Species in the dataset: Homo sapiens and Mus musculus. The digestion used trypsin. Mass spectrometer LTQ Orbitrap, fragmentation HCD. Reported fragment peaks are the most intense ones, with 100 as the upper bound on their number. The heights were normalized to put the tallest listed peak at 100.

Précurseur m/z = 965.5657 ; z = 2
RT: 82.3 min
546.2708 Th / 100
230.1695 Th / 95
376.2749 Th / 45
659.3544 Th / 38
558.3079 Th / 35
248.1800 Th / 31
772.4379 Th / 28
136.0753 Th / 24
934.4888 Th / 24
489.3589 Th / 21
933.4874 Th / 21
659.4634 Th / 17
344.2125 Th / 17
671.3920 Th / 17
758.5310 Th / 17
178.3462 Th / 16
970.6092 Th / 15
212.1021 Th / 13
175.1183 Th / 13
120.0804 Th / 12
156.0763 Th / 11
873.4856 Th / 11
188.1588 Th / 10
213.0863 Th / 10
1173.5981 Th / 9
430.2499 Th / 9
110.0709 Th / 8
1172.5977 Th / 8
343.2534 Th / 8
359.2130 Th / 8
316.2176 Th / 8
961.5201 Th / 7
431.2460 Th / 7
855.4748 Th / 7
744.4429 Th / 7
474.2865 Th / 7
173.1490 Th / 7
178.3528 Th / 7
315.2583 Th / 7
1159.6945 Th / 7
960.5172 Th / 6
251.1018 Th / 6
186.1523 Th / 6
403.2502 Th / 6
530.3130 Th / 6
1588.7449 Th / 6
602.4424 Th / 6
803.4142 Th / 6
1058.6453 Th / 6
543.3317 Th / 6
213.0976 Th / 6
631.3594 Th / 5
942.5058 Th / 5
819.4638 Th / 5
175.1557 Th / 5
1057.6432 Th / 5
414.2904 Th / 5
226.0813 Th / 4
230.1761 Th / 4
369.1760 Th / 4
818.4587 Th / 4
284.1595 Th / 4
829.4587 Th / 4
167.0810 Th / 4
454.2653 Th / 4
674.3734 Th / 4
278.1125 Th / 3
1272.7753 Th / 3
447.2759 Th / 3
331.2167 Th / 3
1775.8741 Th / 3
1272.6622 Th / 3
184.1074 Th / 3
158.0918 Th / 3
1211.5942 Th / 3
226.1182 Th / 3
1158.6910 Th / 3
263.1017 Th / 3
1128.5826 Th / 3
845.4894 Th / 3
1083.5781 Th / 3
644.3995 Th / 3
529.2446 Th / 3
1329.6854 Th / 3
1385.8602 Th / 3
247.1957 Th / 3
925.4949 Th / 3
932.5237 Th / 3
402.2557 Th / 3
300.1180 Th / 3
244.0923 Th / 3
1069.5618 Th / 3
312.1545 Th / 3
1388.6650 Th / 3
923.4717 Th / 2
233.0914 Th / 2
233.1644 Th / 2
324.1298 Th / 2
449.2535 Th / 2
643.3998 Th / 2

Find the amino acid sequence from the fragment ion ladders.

A precursor at m/z 965.5657 with charge 2+ means a neutral mass of 1929.117 Da.

Beginning at water plus a proton (19.018), read the y ions from the C-terminus:
y1 376.2749: +357.2571 = K(+229.16)
y2 489.3589: +113.0840 = L/I
y3 602.4424: +113.0835 = L/I
y4 659.4634: +57.0210 = G
y5 758.5310: +99.0676 = V
y7 970.6092: +212.0782 = a gap that fits D + P (order open)
y8 1057.6432: +87.0340 = S
y9 1158.6910: +101.0478 = T
Delta mass, final y ion to intact peptide (MH+): 771.43 = a gap that this step does not resolve

From the N-terminus, the b series, with one proton (1.007) as its origin:
b1 344.2125: +343.2052 = N with the terminal +229.16
b2 431.2460: +87.0335 = S
b3 546.2708: +115.0248 = D
b4 659.3544: +113.0836 = L/I
b5 772.4379: +113.0835 = L/I
b6 873.4856: +101.0477 = T
b7 960.5172: +87.0316 = S
b9 1172.5977: +212.0805 = a gap that fits D + P (order open)

Reading, N- to C-terminus: [+229.1629]-NSDLLTS(212.0805 Da)VGLLK[+229.1629] (unresolved stretches are given as masses). Each L may be isoleucine.

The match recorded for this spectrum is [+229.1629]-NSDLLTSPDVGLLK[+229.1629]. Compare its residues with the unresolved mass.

PD weighs 212.080, for the gap of 212.0805.
The peptide's calculated mass is 1929.119 Da.

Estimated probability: 99%
Marked peaks:
546.2708 b3
230.1695 whole tag
376.2749 y1
659.3544 b4
772.4379 b5
489.3589 y2
659.4634 y4
344.2125 b1
758.5310 y5
970.6092 y7
873.4856 b6
1173.5981 b9 iso1
1172.5977 b9
316.2176 a1
961.5201 b7 iso1
431.2460 b2
855.4748 b6-18
744.4429 a5
960.5172 b7
403.2502 a2
602.4424 y3
1058.6453 y8 iso1
631.3594 a4
942.5058 b7-18
1057.6432 y8
369.1760 int(PDVG)
1158.6910 y9
845.4894 a6
529.2446 b3-17
932.5237 a7
300.1180 int(SPD)
312.1545 int(PDV)